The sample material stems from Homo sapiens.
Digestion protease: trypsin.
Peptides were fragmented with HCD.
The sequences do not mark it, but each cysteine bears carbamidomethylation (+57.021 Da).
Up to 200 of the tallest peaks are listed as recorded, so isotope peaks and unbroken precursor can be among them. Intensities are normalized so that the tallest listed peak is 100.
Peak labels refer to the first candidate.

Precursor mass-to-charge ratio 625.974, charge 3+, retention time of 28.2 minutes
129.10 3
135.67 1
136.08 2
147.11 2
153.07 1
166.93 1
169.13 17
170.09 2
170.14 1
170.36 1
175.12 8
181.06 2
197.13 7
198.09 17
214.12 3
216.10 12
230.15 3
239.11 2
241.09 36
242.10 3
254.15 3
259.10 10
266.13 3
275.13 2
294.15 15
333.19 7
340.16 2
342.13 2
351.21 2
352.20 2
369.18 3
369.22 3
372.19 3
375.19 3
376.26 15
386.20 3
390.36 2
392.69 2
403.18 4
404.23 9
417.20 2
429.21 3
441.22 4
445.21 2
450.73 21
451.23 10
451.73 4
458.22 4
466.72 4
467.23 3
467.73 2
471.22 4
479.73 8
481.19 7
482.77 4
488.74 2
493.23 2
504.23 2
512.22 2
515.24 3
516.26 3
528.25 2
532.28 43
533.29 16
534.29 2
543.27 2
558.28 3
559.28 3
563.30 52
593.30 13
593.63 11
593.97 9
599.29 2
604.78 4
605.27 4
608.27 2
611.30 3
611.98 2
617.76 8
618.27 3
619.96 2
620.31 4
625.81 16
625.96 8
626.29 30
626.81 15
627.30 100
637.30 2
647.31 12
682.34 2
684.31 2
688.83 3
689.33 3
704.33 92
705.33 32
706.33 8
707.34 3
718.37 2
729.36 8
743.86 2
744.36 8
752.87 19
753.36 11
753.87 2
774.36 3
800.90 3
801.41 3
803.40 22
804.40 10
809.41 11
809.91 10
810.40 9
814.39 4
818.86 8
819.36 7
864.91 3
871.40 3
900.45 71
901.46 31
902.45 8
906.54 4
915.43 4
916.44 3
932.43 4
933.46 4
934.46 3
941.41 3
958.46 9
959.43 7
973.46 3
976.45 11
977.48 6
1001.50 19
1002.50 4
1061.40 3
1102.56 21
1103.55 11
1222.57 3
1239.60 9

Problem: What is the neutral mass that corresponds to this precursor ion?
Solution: In daltons, 1874.900, from (m/z − 1.00728) × 3.

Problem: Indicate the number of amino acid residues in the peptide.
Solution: The peptide has 19 residues.

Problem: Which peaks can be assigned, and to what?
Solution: 175.12 y1 +R, 333.19 y3 +GT, 404.23 y4 +A, 532.28 y6 +GA, 647.31 y7 +D, 704.33 y8 +G, 803.40 y9 +V, 900.45 y10 +P, 450.73 y10++, 1001.50 y11 +T, 1102.56 y12 +T, 1239.60 y13 +H, 620.31 y13++, 688.83 y14++ +H, 752.87 y16++ +GA, 809.41 y17++ +L, 259.10 b2 +[Carbamyl]-SQ, 372.19 b3 +L, 429.21 b4 +G, 637.30 b6 +AH, 774.36 b7 +H, 976.45 b9 +TT, 488.74 b9++, 543.27 y12-NH3++, 1222.57 y13-NH3, 611.30 y13-H2O++, 743.86 y16-H2O++, 744.36 y16-NH3++, 800.90 y17-NH3++, 864.91 y18-NH3++, 241.09 b2-H2O, 958.46 b9-H2O, 959.43 b9-NH3, 479.73 b9-H2O++, 528.25 b10-H2O++, 619.96 parent-H2O+++, 169.13 internal PV-CO, 197.13 internal PV, 239.11 internal HT, 254.15 internal PVG, 266.13 internal GAH, 275.13 internal HH, 340.16 internal HTT, 369.18 internal PVGD, 403.18 internal GAHH, 170.14 internal PV-CO iso1, 242.10 b2-H2O iso1, 451.23 y10++ iso1, 451.73 y10++ iso2, 533.29 y6 iso1, 534.29 y6 iso2, 689.33 y14++ iso1, 705.33 y8 iso1, 706.33 y8 iso2, 753.36 y16++ iso1, 804.40 y9 iso1, 809.91 y17++ iso1, 810.40 y17++ iso2, 901.46 y10 iso1, 1002.50 y11 iso1, 1103.55 y12 iso1

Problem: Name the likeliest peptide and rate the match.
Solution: [Carbamyl]-SQLGAHHTTPVGDGAAGTR, probability 0.99

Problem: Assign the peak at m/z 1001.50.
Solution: The peak at m/z 1001.50 is the ion y11, which here means the last 11 residues (TPVGDGAAGTR), charge 1+.

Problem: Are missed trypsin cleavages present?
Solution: No site was missed.

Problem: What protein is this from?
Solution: Transmembrane protein 41B (TMEM41B, Q5BJD5), residues 10 to 28.